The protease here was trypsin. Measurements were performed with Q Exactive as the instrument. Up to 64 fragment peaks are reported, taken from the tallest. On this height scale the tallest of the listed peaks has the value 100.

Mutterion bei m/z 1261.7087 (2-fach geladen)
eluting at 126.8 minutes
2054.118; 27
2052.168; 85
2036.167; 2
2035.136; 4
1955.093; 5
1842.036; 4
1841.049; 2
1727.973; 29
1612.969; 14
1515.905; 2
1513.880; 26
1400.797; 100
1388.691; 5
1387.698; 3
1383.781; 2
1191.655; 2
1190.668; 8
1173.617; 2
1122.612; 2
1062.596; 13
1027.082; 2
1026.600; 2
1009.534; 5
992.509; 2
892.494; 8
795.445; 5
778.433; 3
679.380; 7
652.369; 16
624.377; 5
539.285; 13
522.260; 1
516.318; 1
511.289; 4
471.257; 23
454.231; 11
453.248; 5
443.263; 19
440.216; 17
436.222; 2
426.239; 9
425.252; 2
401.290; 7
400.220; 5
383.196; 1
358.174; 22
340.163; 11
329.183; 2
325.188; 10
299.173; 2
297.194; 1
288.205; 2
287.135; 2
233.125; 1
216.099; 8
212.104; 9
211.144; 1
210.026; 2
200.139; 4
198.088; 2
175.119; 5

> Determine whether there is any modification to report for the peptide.
No, none to report.

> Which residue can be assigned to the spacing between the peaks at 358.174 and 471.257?
The spacing comes out at 113.083. That corresponds to leucine or isoleucine (L/I), residue mass 113.084.

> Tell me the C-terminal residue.
Arginine, R.

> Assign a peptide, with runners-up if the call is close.
AATNIPNIDVLPIQGINVYDILR [99%]

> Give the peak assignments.
175.12  y1
288.21  y2
401.29  y3
516.32  y4
679.38  y5
778.43  y6
892.49  y7
1062.60  y9
1190.67  y10
652.37  y11^2+
1400.80  y12
1513.88  y13
1612.97  y14
1727.97  y15
1841.05  y16
1955.09  y17
2052.17  y18
358.17  b4
471.26  b5
795.45  b8
1009.53  b10
1122.61  b11
1173.62  y10-NH3
1383.78  y12-NH3
2035.14  y18-NH3
340.16  b4-H2O
453.25  b5-H2O
454.23  b5-NH3
992.51  b10-NH3
443.26  a5
198.09  internal TN-H2O
211.14  internal IP
212.10  internal PN
216.10  internal TN
287.14  internal ATN
299.17  internal IQG
325.19  internal NIP
329.18  internal TNI
400.22  internal ATNI
426.24  internal TNIP
440.22  internal PNID
539.29  internal PNIDV